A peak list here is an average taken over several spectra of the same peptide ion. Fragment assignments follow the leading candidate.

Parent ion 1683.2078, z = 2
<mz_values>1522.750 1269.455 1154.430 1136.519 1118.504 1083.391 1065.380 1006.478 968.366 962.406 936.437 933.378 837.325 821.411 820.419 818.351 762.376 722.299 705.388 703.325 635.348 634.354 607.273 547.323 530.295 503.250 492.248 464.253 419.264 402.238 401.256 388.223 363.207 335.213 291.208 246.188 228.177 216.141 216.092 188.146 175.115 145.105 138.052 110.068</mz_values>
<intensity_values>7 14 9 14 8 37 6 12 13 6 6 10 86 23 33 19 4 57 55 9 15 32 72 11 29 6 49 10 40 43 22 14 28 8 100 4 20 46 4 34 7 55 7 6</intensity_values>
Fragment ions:
tag ion	145.105
a1	188.146
internal NT	216.092
b1	216.141
y1	291.208
a2	335.213
b2	363.207
internal DK[+144.1021]	388.223
y2-H2O	401.256
y2-NH3	402.238
y2	419.264
a3	464.253
b3	492.248
internal DDK[+144.1021]	503.250
y3-NH3	530.295
y3	547.323
b4	607.273
y4	634.354
y4 iso1	635.348
y5	705.388
b5	722.299
y6	820.419
y6 iso1	821.411
b6	837.325
b7	968.366
y8	1006.478
b8-H2O	1065.380
b8	1083.391
y9-NH3	1118.504
b9	1154.430
b10	1269.455
y11	1522.750
Rank 1: [+144.1021]-AFEDDDMDADNTEDDK[+144.1021]DEADDASQQK[+144.1021] (almost certain)
Mods: an iTRAQ 4-plex tag on the N-terminus, an iTRAQ 4-plex tag on K16 and an iTRAQ 4-plex tag on K26 | Calculated mass: 3364.4010 Da | Intensity explained: 90% | Bonds covered: 18 of 25 | Protein's organism: Plasmodium falciparum | Order not fixed by the main ion series: N11-D15, K16-E18, A19-D20

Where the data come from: The sample is from Plasmodium falciparum. Peptides were fragmented with HCD.